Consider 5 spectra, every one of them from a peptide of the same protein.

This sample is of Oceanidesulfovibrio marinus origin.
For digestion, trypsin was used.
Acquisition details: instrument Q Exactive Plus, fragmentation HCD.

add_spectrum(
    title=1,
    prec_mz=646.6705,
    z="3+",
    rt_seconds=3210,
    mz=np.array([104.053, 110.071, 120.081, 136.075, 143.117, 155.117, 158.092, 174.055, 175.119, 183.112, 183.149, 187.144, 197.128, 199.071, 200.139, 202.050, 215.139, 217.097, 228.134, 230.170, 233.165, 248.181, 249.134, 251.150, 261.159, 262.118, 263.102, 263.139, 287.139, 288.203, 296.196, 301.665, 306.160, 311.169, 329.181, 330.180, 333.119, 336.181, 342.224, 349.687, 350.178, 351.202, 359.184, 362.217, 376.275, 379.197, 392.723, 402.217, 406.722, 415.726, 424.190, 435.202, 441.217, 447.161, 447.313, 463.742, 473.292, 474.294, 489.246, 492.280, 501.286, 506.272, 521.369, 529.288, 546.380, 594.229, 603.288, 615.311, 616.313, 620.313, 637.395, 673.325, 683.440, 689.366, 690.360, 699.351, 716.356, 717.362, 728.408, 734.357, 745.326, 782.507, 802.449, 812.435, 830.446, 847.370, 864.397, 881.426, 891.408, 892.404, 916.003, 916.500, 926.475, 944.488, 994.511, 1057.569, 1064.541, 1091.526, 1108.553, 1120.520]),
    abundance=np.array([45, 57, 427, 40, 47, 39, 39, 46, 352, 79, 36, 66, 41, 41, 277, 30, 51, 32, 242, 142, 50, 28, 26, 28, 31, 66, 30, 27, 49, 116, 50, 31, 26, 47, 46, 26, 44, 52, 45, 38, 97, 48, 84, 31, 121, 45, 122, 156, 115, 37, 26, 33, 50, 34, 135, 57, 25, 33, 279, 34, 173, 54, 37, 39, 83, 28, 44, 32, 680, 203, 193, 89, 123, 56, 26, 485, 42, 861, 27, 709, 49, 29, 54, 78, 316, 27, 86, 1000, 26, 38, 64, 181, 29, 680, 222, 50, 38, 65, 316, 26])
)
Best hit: [+229.1629]-GDVDTLNIFNNW[+31.9898]IR - 90%
Assigned peaks: 881.426 y6+ | 717.362 b5+ | 734.357 y5+ | 616.313 b4+ | 944.488 b7+ | 699.351 b5-H2O+ | 120.081 immonium F | 175.119 y1+ | 830.446 b6+ | 1108.553 y8+ | 489.246 y3-NH3+ | 200.139 LN-CO internal | 228.134 LN internal | 994.511 y7+ | 620.313 y4+ | 916.500 a7+ | 501.286 b3+ | 402.217 b2+ | 230.170 cleaved tag | 288.203 y2+ | 864.397 y6-NH3+ | 812.435 b6-H2O+ | 262.118 FN internal | 187.144 TL-CO internal | 1091.526 y8-NH3+ | 689.366 a5+ | 802.449 a6+ | 506.272 y3+ | 215.139 TL internal | 233.165 IF-CO internal | 1057.569 b8+ | 441.217 y6++ | 311.169 TLN-H2O internal | 329.181 TLN internal | 333.119 NW[+31.9898] internal | 603.288 y4-NH3+ | 197.128 TL-H2O internal | 158.092 y1-NH3+ | 447.161 NNW[+31.9898] internal | 261.159 IF internal | 926.475 b7-H2O+ | 594.229 FNNW[+31.9898] internal | 473.292 a3+

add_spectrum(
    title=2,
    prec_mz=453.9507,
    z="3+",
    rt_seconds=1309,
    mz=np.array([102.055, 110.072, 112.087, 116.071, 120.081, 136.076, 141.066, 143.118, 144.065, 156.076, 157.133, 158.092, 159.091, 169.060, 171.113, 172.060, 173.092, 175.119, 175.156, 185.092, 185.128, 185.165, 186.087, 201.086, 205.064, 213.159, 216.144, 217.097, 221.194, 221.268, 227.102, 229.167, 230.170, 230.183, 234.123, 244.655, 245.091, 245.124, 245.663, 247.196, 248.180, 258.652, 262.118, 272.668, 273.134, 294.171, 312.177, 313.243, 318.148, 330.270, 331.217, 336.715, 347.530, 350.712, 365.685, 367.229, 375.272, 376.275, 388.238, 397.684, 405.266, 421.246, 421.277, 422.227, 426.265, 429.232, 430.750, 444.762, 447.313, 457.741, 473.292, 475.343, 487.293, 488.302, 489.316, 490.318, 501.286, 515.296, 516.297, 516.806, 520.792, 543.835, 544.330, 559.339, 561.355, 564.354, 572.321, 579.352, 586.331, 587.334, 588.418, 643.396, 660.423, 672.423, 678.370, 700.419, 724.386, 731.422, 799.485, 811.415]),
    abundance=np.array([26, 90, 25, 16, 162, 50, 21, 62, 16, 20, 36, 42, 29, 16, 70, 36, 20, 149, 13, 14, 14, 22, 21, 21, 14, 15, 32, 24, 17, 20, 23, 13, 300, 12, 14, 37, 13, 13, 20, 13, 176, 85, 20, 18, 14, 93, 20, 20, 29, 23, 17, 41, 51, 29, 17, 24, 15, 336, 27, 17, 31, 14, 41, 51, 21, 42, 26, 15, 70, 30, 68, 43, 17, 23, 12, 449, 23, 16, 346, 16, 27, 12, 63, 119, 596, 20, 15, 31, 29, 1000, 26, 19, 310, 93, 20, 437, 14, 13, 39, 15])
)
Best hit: [+229.1629]-TGQAIVANK[+229.1629] - 99%
Assigned peaks: 587.334 b4+ | 561.355 y3+ | 490.318 y2+ | 700.419 b5+ | 516.297 b3+ | 376.275 y1+ | 660.423 y4+ | 230.170 cleaved tag | 559.339 a4+ | 672.423 a5+ | 171.113 VA internal | 473.292 y2-NH3+ | 544.330 y3-NH3+ | 143.118 VA-CO internal | 158.092 GQ-CO internal | 799.485 b6+ | 157.133 AI-CO internal | 388.238 b2+ | 488.302 a3+ | 185.165 IV-CO internal | 186.087 GQ internal | 245.663 y2++ | 643.396 y4-NH3+ | 272.668 y3-NH3++ | 331.217 b1+ | 213.159 IV internal | 185.128 AI internal

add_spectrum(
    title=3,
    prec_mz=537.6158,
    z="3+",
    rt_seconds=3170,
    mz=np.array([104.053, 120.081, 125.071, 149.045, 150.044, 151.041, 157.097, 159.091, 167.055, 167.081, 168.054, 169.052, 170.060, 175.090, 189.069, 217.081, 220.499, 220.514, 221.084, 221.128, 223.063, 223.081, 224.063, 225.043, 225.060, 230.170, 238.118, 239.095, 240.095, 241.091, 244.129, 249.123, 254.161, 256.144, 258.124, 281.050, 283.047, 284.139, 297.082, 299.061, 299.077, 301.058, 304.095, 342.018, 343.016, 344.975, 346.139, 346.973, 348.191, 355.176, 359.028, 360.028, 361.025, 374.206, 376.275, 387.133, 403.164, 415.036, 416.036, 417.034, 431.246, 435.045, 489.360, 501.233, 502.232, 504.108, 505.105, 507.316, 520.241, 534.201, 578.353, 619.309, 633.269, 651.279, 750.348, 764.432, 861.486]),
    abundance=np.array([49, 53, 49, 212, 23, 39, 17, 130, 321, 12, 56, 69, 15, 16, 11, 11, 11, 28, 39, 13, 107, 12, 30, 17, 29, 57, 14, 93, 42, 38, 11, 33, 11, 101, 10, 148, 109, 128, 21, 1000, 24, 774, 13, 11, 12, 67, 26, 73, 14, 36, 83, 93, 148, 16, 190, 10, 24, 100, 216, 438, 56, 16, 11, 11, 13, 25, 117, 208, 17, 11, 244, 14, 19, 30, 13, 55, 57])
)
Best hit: VGMDTFVPWAMK[+229.1629] - 99%
Assigned peaks: 578.353 y3+ | 507.316 y2+ | 376.275 y1+ | 159.091 immonium W | 230.170 cleaved tag | 861.486 y5+ | 431.246 y5++ | 764.432 y4+ | 120.081 immonium F | 104.053 immonium M | 651.279 b6+ | 403.164 b4+ | 633.269 b6-H2O+ | 157.097 b2+ | 374.206 y4-NH3++ | 750.348 b7+ | 254.161 y2++

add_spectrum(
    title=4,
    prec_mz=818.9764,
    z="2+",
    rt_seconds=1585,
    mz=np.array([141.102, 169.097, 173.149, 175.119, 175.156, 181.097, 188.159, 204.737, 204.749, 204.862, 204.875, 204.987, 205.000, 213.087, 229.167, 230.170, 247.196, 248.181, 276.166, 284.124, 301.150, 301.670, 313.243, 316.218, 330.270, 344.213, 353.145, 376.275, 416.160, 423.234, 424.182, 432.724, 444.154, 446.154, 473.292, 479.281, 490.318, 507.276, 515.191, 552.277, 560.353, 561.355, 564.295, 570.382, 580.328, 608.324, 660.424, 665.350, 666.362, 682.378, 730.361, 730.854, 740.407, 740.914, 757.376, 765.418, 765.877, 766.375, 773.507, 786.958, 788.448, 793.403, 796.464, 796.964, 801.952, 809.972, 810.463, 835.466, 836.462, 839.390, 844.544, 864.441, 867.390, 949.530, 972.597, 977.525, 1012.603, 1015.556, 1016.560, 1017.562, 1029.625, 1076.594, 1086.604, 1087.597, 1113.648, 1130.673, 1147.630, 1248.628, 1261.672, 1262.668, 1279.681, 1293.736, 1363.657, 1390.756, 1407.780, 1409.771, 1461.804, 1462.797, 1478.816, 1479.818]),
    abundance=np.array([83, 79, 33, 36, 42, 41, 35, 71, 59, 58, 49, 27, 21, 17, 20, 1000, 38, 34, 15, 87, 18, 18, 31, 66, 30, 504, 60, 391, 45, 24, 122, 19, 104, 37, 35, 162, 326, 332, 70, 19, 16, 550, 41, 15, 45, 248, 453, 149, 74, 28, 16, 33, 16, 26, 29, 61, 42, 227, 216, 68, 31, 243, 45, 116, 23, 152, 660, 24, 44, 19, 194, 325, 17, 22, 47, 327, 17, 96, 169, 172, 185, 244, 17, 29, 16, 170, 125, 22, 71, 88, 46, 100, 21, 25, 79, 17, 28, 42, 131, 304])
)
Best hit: [+229.1629]-NYTGQAIVANK[+229.1629] - 99%
Assigned peaks: 230.170 cleaved tag | 810.463 prec-NH3++ | 561.355 y3+ | 344.213 b1+ | 660.424 y4+ | 376.275 y1+ | 507.276 b2+ | 977.525 b7+ | 490.318 y2+ | 864.441 b6+ | 608.324 b3+ | 1076.594 b8+ | 793.403 b5+ | 773.507 y5+ | 844.544 y6+ | 1029.625 y8+ | 1130.673 y9+ | 479.281 a2+ | 809.972 prec-H2O++ | 665.350 b4+ | 1147.630 b9+ | 1293.736 y10+ | 1262.668 b10+ iso1 | 1261.672 b10+ | 316.218 a1+ | 972.597 y7+ | 580.328 a3+ | 473.292 y2-NH3+ | 949.530 a7+ | 1012.603 y8-NH3+ | 1113.648 y9-NH3+

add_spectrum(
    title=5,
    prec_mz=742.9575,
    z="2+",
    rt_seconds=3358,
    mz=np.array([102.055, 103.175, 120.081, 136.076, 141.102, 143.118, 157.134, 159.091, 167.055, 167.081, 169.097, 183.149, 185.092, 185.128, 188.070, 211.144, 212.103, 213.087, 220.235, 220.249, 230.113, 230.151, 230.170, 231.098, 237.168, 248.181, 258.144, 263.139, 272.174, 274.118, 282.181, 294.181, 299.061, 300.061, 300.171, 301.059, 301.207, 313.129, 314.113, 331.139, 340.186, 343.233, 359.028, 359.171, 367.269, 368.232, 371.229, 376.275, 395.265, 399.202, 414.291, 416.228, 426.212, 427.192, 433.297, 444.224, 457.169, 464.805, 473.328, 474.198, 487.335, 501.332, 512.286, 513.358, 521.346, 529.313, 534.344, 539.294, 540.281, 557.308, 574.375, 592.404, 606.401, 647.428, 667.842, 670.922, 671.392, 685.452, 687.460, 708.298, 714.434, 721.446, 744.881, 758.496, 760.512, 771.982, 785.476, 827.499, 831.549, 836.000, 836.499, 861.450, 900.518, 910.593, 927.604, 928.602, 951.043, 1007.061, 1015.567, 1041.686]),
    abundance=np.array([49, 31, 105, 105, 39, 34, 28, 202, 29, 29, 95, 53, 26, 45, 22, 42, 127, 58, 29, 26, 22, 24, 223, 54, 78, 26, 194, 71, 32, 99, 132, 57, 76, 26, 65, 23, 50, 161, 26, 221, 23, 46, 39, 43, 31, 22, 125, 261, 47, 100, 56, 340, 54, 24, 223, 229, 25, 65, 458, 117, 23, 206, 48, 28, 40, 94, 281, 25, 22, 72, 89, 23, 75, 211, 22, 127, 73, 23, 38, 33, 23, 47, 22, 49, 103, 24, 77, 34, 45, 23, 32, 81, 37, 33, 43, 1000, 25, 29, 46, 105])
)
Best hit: WSGIIPALLTGK[+229.1629] - 99%
Assigned peaks: 928.602 y7+ | 416.228 a4+ | 534.344 y3+ | 376.275 y1+ | 444.224 b4+ | 433.297 y2+ | 230.170 cleaved tag | 331.139 b3+ | 647.428 y4+ | 159.091 immonium W | 258.144 SGI internal | 313.129 b3-H2O+ | 282.181 IPA internal | 371.229 SGII internal | 1041.686 y8+ | 760.512 y5+ | 274.118 b2+ | 169.097 PA internal | 529.313 a5+ | 606.401 y10++ | 557.308 b5+ | 464.805 y7++ | 426.212 b4-H2O+ | 183.149 IP-CO internal | 395.265 IIPA internal | 831.549 y6+ | 185.128 AL internal | 211.144 IP internal | 521.346 y8++ | 141.102 PA-CO internal | 910.593 y7-H2O+ | 157.134 AL-CO internal | 539.294 b5-H2O+

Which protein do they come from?
Amino acid ABC transporter substrate-binding protein (DQK91_17565, A0A6P1ZCS0).

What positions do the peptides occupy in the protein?
VGMDTFVPWAMK (50-61), WSGIIPALLTGK (93-104), NYTGQAIVANK (129-139), TGQAIVANK (131-139), GDVDTLNIFNNWIR (238-251).

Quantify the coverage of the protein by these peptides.
Covered: 49 of 277 residues = 18%.